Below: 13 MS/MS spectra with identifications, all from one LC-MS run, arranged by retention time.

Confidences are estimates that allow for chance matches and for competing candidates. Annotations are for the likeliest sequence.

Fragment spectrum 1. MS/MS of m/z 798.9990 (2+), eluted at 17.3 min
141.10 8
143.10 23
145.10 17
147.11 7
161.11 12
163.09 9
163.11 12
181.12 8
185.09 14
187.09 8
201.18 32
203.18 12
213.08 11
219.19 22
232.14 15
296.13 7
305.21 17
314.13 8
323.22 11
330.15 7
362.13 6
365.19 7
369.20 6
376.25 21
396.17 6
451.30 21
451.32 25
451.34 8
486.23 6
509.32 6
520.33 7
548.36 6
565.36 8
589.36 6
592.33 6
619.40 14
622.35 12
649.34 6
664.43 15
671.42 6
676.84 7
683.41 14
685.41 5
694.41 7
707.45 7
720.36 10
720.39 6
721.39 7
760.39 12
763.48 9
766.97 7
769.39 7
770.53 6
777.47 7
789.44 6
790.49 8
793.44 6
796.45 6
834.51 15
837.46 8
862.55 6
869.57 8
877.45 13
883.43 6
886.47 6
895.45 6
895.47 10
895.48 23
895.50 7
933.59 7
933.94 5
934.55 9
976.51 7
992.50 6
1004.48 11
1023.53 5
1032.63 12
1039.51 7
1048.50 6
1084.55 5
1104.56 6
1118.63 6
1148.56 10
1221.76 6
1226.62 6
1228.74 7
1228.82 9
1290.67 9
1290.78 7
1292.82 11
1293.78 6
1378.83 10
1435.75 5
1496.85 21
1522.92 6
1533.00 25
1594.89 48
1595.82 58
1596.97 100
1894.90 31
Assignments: 451.32 -> y1 +K(itraq8), 565.36 -> y2 +N, 664.43 -> y3 +V, 763.48 -> y4 +V, 862.55 -> y5 +V, 1221.76 -> y8 +M(ox)VI, 376.25 -> b1 +(itraq8)-A, 622.35 -> b3 +M(ox)V, 834.51 -> b5 +IV, 933.59 -> b6 +V, 1032.63 -> b7 +V, 869.57 -> b6-CH4SO, 790.49 -> p-NH3^2, 305.21 -> cleaved tag
Interpretation: (itraq8)-AM(ox)VIVVVNK(itraq8) [highly likely, 90%]
Molecular formula: C58[13C]14H129N17[15N]2O18S
Calculated monoisotopic mass: 1595.9894 Da
Precursor mass error: -3.7 ppm
Explained intensity: 14%

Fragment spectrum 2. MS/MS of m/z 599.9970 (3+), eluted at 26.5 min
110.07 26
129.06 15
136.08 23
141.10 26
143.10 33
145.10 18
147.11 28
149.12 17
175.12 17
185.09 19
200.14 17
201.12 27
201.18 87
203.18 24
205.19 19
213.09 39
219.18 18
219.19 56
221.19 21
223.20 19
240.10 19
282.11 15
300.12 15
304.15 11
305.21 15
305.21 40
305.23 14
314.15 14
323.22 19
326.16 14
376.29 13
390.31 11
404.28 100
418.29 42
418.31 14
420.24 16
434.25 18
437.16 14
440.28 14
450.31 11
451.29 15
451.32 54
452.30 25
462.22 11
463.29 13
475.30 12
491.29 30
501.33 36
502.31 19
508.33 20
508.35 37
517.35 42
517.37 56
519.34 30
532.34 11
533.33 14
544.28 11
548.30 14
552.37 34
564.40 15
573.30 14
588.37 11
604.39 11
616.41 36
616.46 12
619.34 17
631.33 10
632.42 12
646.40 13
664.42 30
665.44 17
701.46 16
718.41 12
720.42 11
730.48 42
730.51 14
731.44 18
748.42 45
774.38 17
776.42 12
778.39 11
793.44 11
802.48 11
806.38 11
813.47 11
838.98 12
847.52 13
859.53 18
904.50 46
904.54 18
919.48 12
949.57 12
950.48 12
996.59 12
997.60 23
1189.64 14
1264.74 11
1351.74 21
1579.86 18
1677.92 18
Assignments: 451.32 -> y1 +K(itraq8), 588.37 -> y2 +H, 701.46 -> y3 +L, 949.57 -> y5 +TF, 475.30 -> y5^2, 420.24 -> b1 +(itraq8)-D, 548.30 -> b2 +Q, 619.34 -> b3 +A, 718.41 -> b4 +V, 950.48 -> b6 +MT, 110.07 -> Imm-H, 305.21 -> cleaved tag
Interpretation: (itraq8)-DQAVMTFLHK(itraq8) [highly likely, 90%]
Molecular formula: C67[13C]14H132N20[15N]2O21S
Calculated monoisotopic mass: 1797.0068 Da
Precursor mass error: -20.9 ppm
Explained intensity: 11%
Protein's organism: Arachis hypogaea

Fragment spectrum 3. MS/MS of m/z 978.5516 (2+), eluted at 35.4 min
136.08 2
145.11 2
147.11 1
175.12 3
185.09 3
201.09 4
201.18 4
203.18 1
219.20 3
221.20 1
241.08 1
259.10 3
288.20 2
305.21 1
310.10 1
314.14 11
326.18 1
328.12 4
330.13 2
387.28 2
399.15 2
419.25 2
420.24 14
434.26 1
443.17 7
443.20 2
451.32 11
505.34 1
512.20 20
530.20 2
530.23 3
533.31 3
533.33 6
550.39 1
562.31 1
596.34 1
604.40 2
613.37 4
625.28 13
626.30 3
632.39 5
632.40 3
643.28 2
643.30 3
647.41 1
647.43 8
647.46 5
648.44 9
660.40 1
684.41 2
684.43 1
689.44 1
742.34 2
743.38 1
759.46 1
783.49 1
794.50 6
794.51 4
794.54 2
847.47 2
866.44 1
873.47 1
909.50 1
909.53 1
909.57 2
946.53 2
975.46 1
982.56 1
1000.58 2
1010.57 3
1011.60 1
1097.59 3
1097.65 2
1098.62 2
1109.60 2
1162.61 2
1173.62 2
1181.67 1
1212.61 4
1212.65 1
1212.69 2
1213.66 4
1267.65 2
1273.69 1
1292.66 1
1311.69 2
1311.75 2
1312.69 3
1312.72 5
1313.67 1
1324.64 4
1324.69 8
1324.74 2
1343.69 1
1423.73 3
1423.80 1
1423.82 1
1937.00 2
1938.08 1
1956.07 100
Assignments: 175.12 -> y1 +R, 288.20 -> y2 +L, 387.28 -> y3 +V, 613.37 -> y5 +PE, 684.41 -> y6 +A, 946.53 -> y8 +YV, 1109.60 -> y9 +Y, 1267.65 -> y11 +SA, 1324.69 -> y12 +G, 1423.73 -> y13 +V, 420.24 -> b1 +(itraq8)-D, 533.33 -> b2 +L, 632.39 -> b3 +V, 847.47 -> b6 +GSA, 1173.62 -> b8 +YY, 1343.69 -> b10 +VA, 596.34 -> y5-NH3, 1162.61 -> y10-H2O, 505.34 -> a2, 604.40 -> a3, 1956.07 -> p, 136.08 -> Imm-Y, 305.21 -> cleaved tag
Interpretation: (itraq8)-DLVGSAYYVAPEVLR [highly likely, 90%]; alternatively (itraq8)-DIVGSAYYVAPEVLR [less likely, 10%]
The I/L forms fit the peaks equally well.
Molecular formula: C83[13C]7H142N21[15N]O26
Calculated monoisotopic mass: 1955.0671 Da
Precursor mass error: +11.0 ppm
Explained intensity: 42%

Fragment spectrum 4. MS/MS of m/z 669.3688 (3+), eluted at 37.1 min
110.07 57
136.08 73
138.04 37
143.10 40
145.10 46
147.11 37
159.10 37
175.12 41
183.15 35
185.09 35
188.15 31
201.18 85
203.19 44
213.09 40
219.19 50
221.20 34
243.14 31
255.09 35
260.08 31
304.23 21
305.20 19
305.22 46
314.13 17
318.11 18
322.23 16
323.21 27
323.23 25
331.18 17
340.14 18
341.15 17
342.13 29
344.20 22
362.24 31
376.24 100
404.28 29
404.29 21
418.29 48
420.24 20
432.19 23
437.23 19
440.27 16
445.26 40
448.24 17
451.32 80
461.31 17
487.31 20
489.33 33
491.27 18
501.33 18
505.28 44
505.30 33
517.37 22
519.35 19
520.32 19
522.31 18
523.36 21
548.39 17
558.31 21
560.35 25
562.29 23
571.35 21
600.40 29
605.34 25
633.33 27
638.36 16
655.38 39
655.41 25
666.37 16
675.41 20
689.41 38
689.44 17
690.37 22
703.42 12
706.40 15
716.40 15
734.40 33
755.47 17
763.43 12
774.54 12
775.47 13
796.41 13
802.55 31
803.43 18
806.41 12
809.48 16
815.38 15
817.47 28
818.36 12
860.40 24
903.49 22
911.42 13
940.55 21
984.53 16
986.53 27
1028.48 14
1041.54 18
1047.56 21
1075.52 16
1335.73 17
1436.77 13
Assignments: 175.12 -> y1 +R, 445.26 -> y4 +GVN, 655.38 -> y6 +PI, 984.53 -> y9 +DDV, 1041.54 -> y10 +G, 418.29 -> b1 +(itraq8)-I, 519.35 -> b2 +T, 689.44 -> b4 +IG, 802.55 -> b5 +L, 638.36 -> y6-NH3, 501.33 -> b2-H2O, 136.08 -> Imm-Y, 305.22 -> cleaved tag
Interpretation: (itraq8)-ITIGLYGDDVPIGVNR [highly likely, 90%]
Molecular formula: C83[13C]7H148N23[15N]O27
Calculated monoisotopic mass: 2005.1151 Da
Precursor mass error: -15.2 ppm
Explained intensity: 16%

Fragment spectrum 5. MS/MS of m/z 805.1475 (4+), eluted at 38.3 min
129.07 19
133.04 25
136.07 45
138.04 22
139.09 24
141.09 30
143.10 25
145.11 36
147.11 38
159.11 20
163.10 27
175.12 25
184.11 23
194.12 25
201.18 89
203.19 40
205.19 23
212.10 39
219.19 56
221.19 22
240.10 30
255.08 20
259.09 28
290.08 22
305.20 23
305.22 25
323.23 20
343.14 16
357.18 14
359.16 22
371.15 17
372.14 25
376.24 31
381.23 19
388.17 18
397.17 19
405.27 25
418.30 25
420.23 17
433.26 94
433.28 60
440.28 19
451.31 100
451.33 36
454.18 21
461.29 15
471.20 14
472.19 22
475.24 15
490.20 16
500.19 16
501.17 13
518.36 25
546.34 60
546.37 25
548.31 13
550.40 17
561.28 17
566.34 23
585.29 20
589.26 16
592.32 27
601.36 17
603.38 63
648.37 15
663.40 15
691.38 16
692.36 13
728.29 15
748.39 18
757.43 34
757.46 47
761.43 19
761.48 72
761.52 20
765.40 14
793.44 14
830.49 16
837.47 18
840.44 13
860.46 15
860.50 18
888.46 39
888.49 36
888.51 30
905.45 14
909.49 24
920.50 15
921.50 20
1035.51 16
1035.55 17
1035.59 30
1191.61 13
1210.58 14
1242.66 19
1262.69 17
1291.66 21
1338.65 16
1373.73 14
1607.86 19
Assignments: 451.31 -> y1 +K(itraq8), 761.48 -> y4 +PNV, 921.50 -> y5 +C(cam), 1338.65 -> y8 +C(cam)EQ, 433.26 -> b1 +(itraq8)-Q, 546.34 -> b2 +I, 603.38 -> b3 +G, 757.46 -> b5 +PG, 888.49 -> b6 +M, 1035.55 -> b7 +F, 1291.66 -> b9 +QQ, 405.27 -> a1, 518.36 -> a2
Interpretation: (itraq8)-QIGPGMFQQMTEQVC(cam)EQC(cam)PNVK(itraq8) [highly likely, 90%]
Molecular formula: C122[13C]14H221N37[15N]2O42S4
Calculated monoisotopic mass: 3216.5650 Da
Precursor mass error: -1.3 ppm
Explained intensity: 23%
Protein's organism: Arachis hypogaea

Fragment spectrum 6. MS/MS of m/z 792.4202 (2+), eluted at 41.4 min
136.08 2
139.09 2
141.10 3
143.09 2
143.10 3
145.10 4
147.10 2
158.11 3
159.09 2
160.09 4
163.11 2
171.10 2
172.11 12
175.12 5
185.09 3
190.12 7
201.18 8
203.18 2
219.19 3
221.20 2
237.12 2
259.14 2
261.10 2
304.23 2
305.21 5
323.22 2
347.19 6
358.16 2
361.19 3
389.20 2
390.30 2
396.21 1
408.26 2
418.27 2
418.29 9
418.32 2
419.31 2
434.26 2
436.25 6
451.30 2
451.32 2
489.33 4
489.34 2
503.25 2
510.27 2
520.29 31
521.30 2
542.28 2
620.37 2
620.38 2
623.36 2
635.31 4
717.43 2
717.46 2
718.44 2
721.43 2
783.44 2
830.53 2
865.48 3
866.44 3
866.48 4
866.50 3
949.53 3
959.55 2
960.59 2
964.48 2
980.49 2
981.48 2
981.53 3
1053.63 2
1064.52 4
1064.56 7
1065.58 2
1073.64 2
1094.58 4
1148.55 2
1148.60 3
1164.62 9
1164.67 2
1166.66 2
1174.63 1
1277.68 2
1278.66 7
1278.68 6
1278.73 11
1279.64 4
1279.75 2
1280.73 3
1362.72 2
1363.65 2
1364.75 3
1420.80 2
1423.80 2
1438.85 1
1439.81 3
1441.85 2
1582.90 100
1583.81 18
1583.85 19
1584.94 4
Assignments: 175.12 -> y1 +R, 520.29 -> y4 +PFT, 635.31 -> y5 +D, 964.48 -> y8 +TLD, 1148.60 -> y10 +LA, 436.25 -> b1 +(itraq8)-M, 620.38 -> b3 +LA, 721.43 -> b4 +T, 949.53 -> b6 +LD, 1064.56 -> b7 +D, 259.14 -> y2-NH3, 408.26 -> a1, 1583.85 -> p
Interpretation: (itraq8)-MLATLDDPFTR [highly likely, 90%]
Molecular formula: C63[13C]7H114N17[15N]O21S
Calculated monoisotopic mass: 1582.8332 Da
Precursor mass error: -4.6 ppm
Explained intensity: 19%

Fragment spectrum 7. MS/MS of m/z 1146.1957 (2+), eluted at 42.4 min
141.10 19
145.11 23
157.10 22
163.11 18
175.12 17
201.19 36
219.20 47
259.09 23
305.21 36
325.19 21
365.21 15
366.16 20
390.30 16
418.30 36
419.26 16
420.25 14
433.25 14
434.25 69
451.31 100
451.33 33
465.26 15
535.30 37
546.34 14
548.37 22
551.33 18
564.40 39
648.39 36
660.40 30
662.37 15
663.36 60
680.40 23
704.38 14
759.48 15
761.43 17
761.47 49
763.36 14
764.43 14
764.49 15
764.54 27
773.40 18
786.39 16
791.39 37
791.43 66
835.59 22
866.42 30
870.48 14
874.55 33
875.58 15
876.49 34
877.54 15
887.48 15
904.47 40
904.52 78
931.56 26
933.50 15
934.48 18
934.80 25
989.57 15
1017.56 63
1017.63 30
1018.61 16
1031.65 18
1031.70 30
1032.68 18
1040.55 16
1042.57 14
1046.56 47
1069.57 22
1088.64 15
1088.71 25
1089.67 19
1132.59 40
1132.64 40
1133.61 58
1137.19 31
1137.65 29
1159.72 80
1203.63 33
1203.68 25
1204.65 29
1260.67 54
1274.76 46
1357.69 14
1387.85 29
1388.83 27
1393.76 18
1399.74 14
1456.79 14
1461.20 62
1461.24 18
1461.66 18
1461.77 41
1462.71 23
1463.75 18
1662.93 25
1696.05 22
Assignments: 451.31 -> y1 +K(itraq8), 564.40 -> y2 +L, 1031.70 -> y7, 1088.71 -> y8 +G, 1159.72 -> y9 +A, 1274.76 -> y10 +D, 1387.85 -> y11 +L, 434.25 -> b1 +(itraq8)-E, 535.30 -> b2 +T, 663.36 -> b3 +Q, 791.43 -> b4 +Q, 904.52 -> b5 +L, 1132.64 -> b7 +LD, 1260.67 -> b9 +AG, 1456.79 -> b11 +PV, 773.40 -> b4-H2O, 887.48 -> b5-NH3, 1137.19 -> p-H2O^2, 1137.65 -> p-NH3^2, 325.19 -> internal AGPV, 305.21 -> cleaved tag
Interpretation: (itraq8)-ETQQLLDAGPVASLLK(itraq8) [almost certain, 99%]
Molecular formula: C88[13C]14H175N25[15N]2O31
Calculated monoisotopic mass: 2290.3358 Da
Precursor mass error: +17.9 ppm
Explained intensity: 33%
Protein's organism: Arachis hypogaea

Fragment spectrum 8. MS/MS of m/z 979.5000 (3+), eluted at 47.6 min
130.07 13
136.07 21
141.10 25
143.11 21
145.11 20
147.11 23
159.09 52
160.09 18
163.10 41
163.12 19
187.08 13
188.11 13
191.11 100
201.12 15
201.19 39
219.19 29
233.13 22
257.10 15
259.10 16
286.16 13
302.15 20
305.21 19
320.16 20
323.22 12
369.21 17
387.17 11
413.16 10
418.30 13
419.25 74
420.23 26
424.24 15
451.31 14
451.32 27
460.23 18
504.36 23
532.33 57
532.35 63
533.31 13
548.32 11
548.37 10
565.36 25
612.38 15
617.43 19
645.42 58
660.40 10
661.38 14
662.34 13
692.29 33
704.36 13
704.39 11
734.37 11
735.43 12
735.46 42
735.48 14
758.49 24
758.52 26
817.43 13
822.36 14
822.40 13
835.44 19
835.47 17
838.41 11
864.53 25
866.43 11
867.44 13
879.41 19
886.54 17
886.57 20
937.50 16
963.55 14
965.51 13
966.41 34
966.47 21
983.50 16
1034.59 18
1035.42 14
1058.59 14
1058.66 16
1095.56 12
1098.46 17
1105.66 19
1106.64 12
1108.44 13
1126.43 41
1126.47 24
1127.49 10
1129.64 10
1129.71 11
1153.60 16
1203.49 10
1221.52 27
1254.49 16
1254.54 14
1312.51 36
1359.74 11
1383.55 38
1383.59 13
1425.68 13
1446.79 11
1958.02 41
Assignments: 451.32 -> y1 +K(itraq8), 565.36 -> y2 +N, 735.46 -> y4 +GI, 1105.66 -> y8, 660.40 -> y10^2 +TI, 662.34 -> b4, 822.36 -> b5 +C(cam), 966.41 -> b7 +GS, 1126.47 -> b8 +C(cam), 1383.59 -> b10 +WA, 424.24 -> y5-NH3^2, 1108.44 -> b8-H2O, 159.09 -> Imm-W
Interpretation: (itraq8)-DQGGC(cam)GSC(cam)WAFSTIAAVEGINK(itraq8) [highly likely, 90%]
Molecular formula: C112[13C]14H198N34[15N]2O40S2
Calculated monoisotopic mass: 2935.4418 Da
Precursor mass error: +12.4 ppm
Explained intensity: 14%

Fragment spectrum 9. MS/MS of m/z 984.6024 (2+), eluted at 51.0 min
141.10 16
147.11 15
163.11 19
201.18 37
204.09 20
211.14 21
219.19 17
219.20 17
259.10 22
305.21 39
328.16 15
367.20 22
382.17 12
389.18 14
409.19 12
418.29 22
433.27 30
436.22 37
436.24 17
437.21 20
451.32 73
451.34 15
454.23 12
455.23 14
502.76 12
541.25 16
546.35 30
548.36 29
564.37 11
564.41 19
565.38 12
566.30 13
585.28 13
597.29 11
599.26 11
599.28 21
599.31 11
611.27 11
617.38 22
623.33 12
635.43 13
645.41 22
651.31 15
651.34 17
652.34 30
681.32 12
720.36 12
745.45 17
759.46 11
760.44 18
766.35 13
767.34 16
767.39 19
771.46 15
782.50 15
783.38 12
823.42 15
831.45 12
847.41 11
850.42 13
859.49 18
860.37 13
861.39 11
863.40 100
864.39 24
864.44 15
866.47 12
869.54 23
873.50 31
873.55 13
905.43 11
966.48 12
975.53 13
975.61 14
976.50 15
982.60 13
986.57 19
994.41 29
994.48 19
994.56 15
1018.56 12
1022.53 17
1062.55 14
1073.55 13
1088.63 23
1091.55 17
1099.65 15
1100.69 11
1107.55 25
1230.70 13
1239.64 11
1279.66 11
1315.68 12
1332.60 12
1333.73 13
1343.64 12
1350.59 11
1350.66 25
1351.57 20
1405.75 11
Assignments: 451.32 -> y1 +K(itraq8), 564.41 -> y2 +I, 635.43 -> y3 +A, 782.50 -> y4 +F, 869.54 -> y5 +S, 548.36 -> y7^2 +IL, 433.27 -> b1 +(itraq8)-Q, 546.35 -> b2 +L, 745.45 -> b4 +AQ, 873.50 -> b5 +Q, 759.46 -> y11-H2O^2, 975.61 -> p-H2O^2
Interpretation: (itraq8)-QLAQQILSFAIK(itraq8) [almost certain, 99%]
Molecular formula: C77[13C]14H154N22[15N]2O23
Calculated monoisotopic mass: 1967.2029 Da
Precursor mass error: -6.4 ppm
Explained intensity: 17%

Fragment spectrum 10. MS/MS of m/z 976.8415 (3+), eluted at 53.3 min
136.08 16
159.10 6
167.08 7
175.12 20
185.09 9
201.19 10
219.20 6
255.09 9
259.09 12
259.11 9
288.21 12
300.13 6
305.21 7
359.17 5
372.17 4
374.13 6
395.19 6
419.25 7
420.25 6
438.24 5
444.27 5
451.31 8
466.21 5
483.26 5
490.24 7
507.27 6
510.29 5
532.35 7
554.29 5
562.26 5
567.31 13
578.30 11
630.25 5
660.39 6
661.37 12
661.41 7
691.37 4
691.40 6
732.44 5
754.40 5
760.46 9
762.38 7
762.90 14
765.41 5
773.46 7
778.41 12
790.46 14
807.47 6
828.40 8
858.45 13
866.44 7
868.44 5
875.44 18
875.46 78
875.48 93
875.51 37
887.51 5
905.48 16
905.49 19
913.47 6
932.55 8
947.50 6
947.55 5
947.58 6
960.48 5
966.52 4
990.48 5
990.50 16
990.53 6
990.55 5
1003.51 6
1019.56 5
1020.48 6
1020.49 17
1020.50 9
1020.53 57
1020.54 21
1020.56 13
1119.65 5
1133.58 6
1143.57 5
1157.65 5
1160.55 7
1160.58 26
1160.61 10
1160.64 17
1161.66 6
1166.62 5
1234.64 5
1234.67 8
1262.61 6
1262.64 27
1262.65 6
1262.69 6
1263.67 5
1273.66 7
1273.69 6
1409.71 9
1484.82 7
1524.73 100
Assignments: 175.12 -> y1 +R, 507.27 -> y4 +NAF, 578.30 -> y5 +A, 691.40 -> y6 +L, 778.41 -> y7 +S, 875.48 -> y8 +P, 438.24 -> y8^2, 990.50 -> y9 +D, 1160.61 -> y11 +GI, 1273.69 -> y12 +I, 790.46 -> b4, 905.49 -> b5 +D, 1020.53 -> b6 +D, 567.31 -> b7^2 +I, 1262.65 -> b8 +E, 1409.71 -> b9 +F, 1524.73 -> b10 +D, 828.40 -> b11^2 +M, 490.24 -> y4-NH3, 858.45 -> y8-NH3, 1143.57 -> y11-NH3, 773.46 -> b4-NH3, 1003.51 -> b6-NH3, 305.21 -> cleaved tag
Interpretation: (itraq8)-RLTDDDIEFDMIGIDPSLANAFR [almost certain, 99%]
Molecular formula: C121[13C]7H202N33[15N]O42S
Calculated monoisotopic mass: 2927.4642 Da
Precursor mass error: +13.1 ppm
Explained intensity: 39%
Protein's organism: Arachis hypogaea

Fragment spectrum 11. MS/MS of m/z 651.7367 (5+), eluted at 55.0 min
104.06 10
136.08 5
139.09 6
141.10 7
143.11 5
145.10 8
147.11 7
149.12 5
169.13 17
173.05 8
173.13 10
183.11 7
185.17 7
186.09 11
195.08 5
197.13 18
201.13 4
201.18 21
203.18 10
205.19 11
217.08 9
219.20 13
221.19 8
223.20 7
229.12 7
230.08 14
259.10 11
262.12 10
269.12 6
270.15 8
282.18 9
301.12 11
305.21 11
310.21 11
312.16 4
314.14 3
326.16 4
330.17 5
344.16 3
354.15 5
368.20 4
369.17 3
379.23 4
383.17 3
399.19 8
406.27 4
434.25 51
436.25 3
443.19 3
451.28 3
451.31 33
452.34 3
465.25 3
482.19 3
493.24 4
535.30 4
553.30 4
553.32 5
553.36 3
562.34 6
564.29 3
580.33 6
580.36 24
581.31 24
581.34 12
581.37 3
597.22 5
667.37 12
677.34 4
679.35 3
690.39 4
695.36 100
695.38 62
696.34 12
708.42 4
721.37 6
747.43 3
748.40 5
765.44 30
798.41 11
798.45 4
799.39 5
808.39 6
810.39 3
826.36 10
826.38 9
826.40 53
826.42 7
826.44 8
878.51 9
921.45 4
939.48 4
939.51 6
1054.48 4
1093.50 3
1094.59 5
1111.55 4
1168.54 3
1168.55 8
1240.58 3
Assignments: 451.31 -> y1 +K(itraq8), 580.36 -> y2 +E, 708.42 -> y3 +Q, 765.44 -> y4 +G, 878.51 -> y5 +L, 1094.59 -> y7 +SE, 434.25 -> b1 +(itraq8)-E, 581.31 -> b2 +F, 695.36 -> b3 +N, 826.40 -> b4 +M, 939.48 -> b5 +I, 1111.55 -> b7 +DG, 1168.55 -> b8 +G, 562.34 -> y2-H2O, 690.39 -> y3-H2O, 747.43 -> y4-H2O, 748.40 -> y4-NH3, 677.34 -> b3-H2O, 808.39 -> b4-H2O, 406.27 -> a1, 553.32 -> a2, 667.37 -> a3, 186.09 -> internal GGA, 269.12 -> internal GNP, 310.21 -> internal PVL, 314.14 -> internal AAGN, 330.17 -> internal LSE, 104.06 -> Imm-M, 305.21 -> cleaved tag
Interpretation: (itraq8)-EFNMIDGGAAAGNPVLVSLSELGQEK(itraq8) [almost certain, 99%]
Molecular formula: C128[13C]14H232N36[15N]2O46S
Calculated monoisotopic mass: 3253.7114 Da
Precursor mass error: -19.7 ppm
Explained intensity: 46%
Protein's organism: Arachis hypogaea

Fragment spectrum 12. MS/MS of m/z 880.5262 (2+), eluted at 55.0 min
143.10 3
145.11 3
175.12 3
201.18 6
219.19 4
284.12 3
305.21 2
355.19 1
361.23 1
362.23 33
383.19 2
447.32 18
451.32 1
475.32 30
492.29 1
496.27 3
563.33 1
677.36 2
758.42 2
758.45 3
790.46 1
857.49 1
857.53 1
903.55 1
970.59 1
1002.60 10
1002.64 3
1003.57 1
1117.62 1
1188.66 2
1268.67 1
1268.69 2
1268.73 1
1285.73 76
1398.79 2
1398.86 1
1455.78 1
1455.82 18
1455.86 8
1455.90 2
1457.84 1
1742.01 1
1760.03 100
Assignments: 175.12 -> y1 +R, 492.29 -> y4 +FGL, 563.33 -> y5 +A, 677.36 -> y6 +N, 790.46 -> y7 +I, 903.55 -> y8 +L, 1002.60 -> y9 +V, 1117.62 -> y10 +D, 1188.66 -> y11 +A, 1285.73 -> y12 +P, 1398.79 -> y13 +I, 362.23 -> b1 +(itraq8)-G, 475.32 -> b2 +I, 758.45 -> b5 +PAD, 857.49 -> b6 +V, 970.59 -> b7 +L, 1268.73 -> b10 +INA, 1268.69 -> y12-NH3, 1455.82 -> b12-NH3, 447.32 -> a2, 1760.03 -> p, 284.12 -> internal PAD, 383.19 -> internal PADV, 496.27 -> internal PADVL
Interpretation: (itraq8)-GIPADVLINAFGLR [almost certain, 99%]
Molecular formula: C74[13C]7H134N21[15N]O21
Calculated monoisotopic mass: 1759.0299 Da
Precursor mass error: +4.5 ppm
Explained intensity: 88%
Protein's organism: Arachis hypogaea

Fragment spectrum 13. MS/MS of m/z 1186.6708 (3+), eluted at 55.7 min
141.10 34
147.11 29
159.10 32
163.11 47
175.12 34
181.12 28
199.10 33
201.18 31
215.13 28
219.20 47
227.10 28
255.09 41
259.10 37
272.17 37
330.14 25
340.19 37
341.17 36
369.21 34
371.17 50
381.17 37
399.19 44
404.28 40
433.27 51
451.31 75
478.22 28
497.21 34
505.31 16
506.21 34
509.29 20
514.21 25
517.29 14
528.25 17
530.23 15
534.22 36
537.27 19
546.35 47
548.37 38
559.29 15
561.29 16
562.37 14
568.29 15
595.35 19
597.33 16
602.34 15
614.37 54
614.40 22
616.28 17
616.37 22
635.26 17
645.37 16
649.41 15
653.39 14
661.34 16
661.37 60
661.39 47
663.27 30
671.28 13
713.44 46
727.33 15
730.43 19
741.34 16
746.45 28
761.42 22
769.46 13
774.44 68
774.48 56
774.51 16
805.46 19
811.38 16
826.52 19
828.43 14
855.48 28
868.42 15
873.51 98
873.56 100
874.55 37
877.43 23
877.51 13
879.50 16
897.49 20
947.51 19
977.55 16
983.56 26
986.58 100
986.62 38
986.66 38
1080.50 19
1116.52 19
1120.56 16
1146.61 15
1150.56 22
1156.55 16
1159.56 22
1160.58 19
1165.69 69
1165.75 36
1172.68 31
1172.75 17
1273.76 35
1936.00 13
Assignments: 451.31 -> y1 +K(itraq8), 614.37 -> y2 +Y, 713.44 -> y3 +V, 826.52 -> y4 +I, 1165.69 -> y7 +PEL, 433.27 -> b1 +(itraq8)-Q, 546.35 -> b2 +I, 661.39 -> b3 +D, 774.48 -> b4 +L, 873.51 -> b5 +V, 986.62 -> b6 +L, 1172.68 -> b7 +W, 1273.76 -> b8 +T
Interpretation: (itraq8)-QIDLVLWTEGTGIPSDAYEPELIVYK(itraq8) [highly likely, 90%]
Molecular formula: C151[13C]14H257N35[15N]2O49
Calculated monoisotopic mass: 3556.9166 Da
Precursor mass error: +20.8 ppm
Explained intensity: 22%

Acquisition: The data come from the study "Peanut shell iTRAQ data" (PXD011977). The sample material stems from Arachis hypogaea. Experimental condition: run type: fraction series; material: shell; extract: high-pH reversed-phase peptide fraction; itraq channels: mixed treatment conditions. The enzyme used for digestion was trypsin. Acquisition was done on TripleTOF 5600.